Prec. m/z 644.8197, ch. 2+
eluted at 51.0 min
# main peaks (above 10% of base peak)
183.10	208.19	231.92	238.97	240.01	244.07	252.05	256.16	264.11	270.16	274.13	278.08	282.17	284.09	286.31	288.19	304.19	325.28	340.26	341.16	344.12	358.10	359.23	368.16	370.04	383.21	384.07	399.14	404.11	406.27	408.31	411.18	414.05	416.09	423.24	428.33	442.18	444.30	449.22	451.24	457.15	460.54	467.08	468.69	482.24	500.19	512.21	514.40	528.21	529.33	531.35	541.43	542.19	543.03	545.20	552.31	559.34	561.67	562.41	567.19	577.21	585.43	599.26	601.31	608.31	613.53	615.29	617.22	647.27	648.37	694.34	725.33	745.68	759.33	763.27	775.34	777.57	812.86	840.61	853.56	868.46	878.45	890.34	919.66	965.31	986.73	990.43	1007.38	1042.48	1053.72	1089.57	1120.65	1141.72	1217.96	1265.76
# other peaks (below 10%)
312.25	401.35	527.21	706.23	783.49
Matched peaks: y2 278.08, y4 449.22, y5 577.21, y6 648.37, y7 777.57, y8 878.45, y9 1007.38, y10 1120.65, b3 282.17, b4 411.18, b5 512.21, b8 840.61, y5-18 559.34, b3-18 264.11, b7-18 694.34, a4 383.21
Best match: APLETEAQGNMK
ID confidence: 0.99
Modified residues: none
Formula: C53H89N15O20S
Calculated mass: 1287.6129 Da
Explained intensity: 23%
Cleavages seen: 8 of 11
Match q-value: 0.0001
Neutral mass: 1287.625 Da
Order not fixed by the main ion series: A1-P2, G9-N10, M11-K12

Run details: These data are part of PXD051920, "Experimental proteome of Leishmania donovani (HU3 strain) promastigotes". Material from Leishmania donovani was analysed. The sample: strain: HU3; material: promastigote cells; time: mid-logarithmic growth phase; medium: RPMI with 10% fetal bovine serum and hemin. Proteolysis was carried out with trypsin. Spectrometer: LTQ Orbitrap Velos. Low-resolution MS/MS; allow 0.5 m/z on fragment masses.